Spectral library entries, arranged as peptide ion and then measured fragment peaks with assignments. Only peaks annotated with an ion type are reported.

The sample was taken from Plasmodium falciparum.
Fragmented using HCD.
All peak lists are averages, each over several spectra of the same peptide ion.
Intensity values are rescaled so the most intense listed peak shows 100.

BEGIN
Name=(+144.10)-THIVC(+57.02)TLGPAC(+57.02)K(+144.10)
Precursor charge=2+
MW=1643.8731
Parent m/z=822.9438
{110.071, 15} = imm H,
{145.108, 12} = intact tag,
{218.161, 6} = a1,
{223.156, 13} = internal HI-CO,
{246.157, 8} = b1,
{251.151, 10} = internal HI,
{291.216, 33} = y1,
{350.220, 4} = internal HIV,
{355.222, 8} = a2,
{365.206, 12} = b2-H2O,
{383.217, 56} = b2,
{451.246, 40} = y2,
{468.306, 18} = a3,
{496.301, 47} = b3,
{522.284, 7} = y3,
{595.371, 27} = b4,
{619.337, 62} = y4,
{676.359, 100} = y5,
{700.371, 6} = y11²⁺,
{755.402, 5} = b5,
{789.443, 26} = y6,
{813.941, 5} = prec-H2O²⁺,
{838.437, 11} = b6-H2O,
{890.491, 22} = y7,
{951.522, 4} = b7-H2O,
{1026.557, 4} = b8,
{1033.499, 3} = y8-NH3,
{1050.521, 36} = y8,
{1149.590, 38} = y9,
{1262.675, 11} = y10,
{1399.737, 4} = y11
END
How sure: secure, 99%

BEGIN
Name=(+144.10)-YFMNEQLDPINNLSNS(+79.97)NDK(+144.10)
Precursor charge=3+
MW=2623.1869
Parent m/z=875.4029
{136.076, 42} = imm Y,
{145.109, 34} = intact tag,
{183.150, 46} = internal PI-CO,
{200.140, 11} = internal IN-CO,
{211.145, 19} = internal PI,
{226.083, 11} = internal NE-H2O,
{228.135, 14} = internal IN,
{229.094, 24} = internal NN,
{230.078, 13} = internal ND,
{244.094, 17} = internal NE,
{291.216, 100} = y1,
{308.175, 32} = b1,
{325.188, 19} = internal PIN,
{342.179, 14} = internal INN,
{406.243, 14} = y2,
{439.232, 14} = internal PINN,
{455.243, 37} = b2,
{520.287, 18} = y3,
{558.290, 12} = a3,
{586.285, 35} = b3,
{589.310, 28} = y4-H3PO4,
{700.329, 44} = b4,
{703.354, 30} = y5-H3PO4,
{790.386, 63} = y6-H3PO4,
{829.372, 46} = b5,
{888.365, 13} = y6,
{903.471, 14} = y7-H3PO4,
{957.431, 44} = b6,
{1070.514, 14} = b7,
{1131.558, 17} = y9-H3PO4,
{1185.542, 46} = b8
END
How sure: secure, 99%

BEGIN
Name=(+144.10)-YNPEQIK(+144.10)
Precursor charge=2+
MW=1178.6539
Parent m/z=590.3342
{136.076, 14} = imm Y,
{145.109, 65} = intact tag,
{199.108, 5} = internal PE-CO,
{227.103, 10} = internal PE,
{291.216, 100} = y1,
{308.173, 22} = b1,
{355.163, 16} = internal PEQ,
{394.221, 6} = a2,
{404.300, 40} = y2,
{422.217, 23} = b2,
{469.206, 4} = internal NPEQ,
{514.349, 9} = y3-H2O,
{515.333, 21} = y3-NH3,
{532.359, 14} = y3,
{581.826, 8} = prec-NH3²⁺,
{643.393, 6} = y4-H2O,
{648.313, 11} = b4,
{661.402, 11} = y4,
{741.430, 9} = y5-NH3,
{748.377, 35} = a5,
{758.456, 79} = y5,
{776.372, 10} = b5,
{855.471, 5} = y6-NH3,
{872.499, 25} = y6,
{889.456, 4} = b6
END
How sure: secure, 99%

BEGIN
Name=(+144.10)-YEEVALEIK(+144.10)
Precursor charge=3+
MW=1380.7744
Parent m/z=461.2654
{102.055, 15} = imm E,
{136.076, 5} = imm Y,
{145.109, 19} = intact tag,
{157.134, 8} = internal AL-CO,
{185.129, 4} = internal AL,
{215.140, 13} = internal LE-CO,
{243.135, 7} = internal LE,
{280.179, 3} = a1,
{291.216, 100} = y1,
{308.174, 14} = b1,
{404.301, 64} = y2,
{409.223, 3} = a2,
{437.218, 15} = b2,
{515.334, 26} = y3-H2O,
{533.345, 26} = y3,
{538.266, 9} = a3,
{566.261, 77} = b3,
{637.335, 8} = a4,
{646.430, 9} = y4,
{647.321, 2} = b4-H2O,
{665.330, 43} = b4,
{736.368, 32} = b5,
{849.452, 2} = b6
END
How sure: secure, 99%